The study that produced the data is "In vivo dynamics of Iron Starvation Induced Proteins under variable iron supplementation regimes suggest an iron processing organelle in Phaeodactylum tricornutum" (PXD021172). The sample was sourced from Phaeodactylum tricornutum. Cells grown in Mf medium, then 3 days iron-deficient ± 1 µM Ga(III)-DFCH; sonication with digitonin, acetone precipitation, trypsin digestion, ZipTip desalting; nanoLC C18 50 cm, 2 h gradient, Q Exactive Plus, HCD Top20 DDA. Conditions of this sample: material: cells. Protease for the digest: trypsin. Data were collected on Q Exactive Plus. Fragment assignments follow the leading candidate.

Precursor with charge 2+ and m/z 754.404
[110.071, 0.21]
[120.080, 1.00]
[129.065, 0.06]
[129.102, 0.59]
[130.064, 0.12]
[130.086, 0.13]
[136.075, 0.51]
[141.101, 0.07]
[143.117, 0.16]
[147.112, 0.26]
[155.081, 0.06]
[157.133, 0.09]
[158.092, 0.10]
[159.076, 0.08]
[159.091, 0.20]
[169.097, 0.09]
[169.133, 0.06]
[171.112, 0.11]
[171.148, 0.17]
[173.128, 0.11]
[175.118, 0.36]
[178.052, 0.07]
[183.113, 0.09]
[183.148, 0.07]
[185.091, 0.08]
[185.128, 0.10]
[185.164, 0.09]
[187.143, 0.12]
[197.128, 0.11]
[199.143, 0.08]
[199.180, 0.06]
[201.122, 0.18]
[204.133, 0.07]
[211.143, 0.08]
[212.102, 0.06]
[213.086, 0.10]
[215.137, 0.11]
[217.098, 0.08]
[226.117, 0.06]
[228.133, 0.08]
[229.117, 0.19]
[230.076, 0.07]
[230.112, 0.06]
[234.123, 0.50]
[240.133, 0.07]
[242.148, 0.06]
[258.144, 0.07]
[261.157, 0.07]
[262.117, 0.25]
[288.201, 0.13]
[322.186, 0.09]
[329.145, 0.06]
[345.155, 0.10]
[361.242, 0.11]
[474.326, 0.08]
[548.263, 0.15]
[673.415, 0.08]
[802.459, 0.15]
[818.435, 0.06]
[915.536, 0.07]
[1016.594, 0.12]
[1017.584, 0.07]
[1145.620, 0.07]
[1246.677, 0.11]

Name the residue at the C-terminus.
Lysine, symbol K.

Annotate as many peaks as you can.
y1	147.112
y3	361.242
y4	474.326
y6	673.415
y7	802.459
y8	915.536
y9	1016.594
y10	1145.620
y11	1246.677
b2	262.117
y1-H2O	129.102
y1-NH3	130.086
b3-H2O	345.155
a2	234.123
int. EAQ	329.145
imm. F	120.080

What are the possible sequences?
NFTETIEAQITLK [99%]